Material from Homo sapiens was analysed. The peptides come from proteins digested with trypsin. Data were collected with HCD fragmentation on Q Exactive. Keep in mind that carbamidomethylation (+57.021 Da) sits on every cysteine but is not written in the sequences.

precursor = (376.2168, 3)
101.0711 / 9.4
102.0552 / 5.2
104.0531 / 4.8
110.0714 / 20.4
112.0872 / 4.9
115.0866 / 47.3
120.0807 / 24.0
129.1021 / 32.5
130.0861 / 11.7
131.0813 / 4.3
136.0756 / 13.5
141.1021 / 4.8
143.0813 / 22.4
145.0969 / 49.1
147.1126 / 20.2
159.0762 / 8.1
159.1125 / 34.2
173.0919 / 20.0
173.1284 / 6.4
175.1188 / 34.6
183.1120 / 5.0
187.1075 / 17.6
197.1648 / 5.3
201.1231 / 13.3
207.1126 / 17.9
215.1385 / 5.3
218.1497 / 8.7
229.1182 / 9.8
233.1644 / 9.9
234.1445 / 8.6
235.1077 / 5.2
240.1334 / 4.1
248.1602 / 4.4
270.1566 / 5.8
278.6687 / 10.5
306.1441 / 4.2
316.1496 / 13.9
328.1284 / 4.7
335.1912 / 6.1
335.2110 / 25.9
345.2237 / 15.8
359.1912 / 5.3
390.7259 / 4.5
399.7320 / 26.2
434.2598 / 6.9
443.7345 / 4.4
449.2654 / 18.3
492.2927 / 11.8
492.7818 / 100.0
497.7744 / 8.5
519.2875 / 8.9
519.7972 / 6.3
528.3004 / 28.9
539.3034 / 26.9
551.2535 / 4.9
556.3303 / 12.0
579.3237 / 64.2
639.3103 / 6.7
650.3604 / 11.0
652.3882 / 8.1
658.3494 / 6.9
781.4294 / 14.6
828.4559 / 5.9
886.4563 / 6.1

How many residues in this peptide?
10 amino acid residues.

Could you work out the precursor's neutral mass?
Mass (neutral) 1125.629 Da, computed as (m/z − 1.00728) × 3.

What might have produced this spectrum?
AASVELPQRR
How sure: confident, 99%

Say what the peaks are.
101.0711,Q immonium
102.0552,E immonium
112.0872,R-NH3 immonium
115.0866,a2+
131.0813,AS-CO internal
143.0813,b2+
159.0762,AS internal
159.1125,SV-CO internal
175.1188,y1+
187.1075,SV internal
201.1231,VE-CO internal
229.1182,VE internal
270.1566,y4-NH3++
278.6687,y4++
316.1496,SVE internal
335.2110,y5++
390.7259,y6-H2O++
399.7320,y6++
449.2654,y7++
492.7818,y8++
528.3004,y9++
539.3034,y4-NH3+
556.3303,y4+
652.3882,y5-NH3+
781.4294,y6-NH3+

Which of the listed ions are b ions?
b2.

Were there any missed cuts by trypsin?
1, located after R9.

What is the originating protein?
Striated muscle preferentially expressed protein kinase (SPEG, Q15772), residues 2035 to 2044.

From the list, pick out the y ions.
y1, y4, y5, y6, y7, y8 and y9.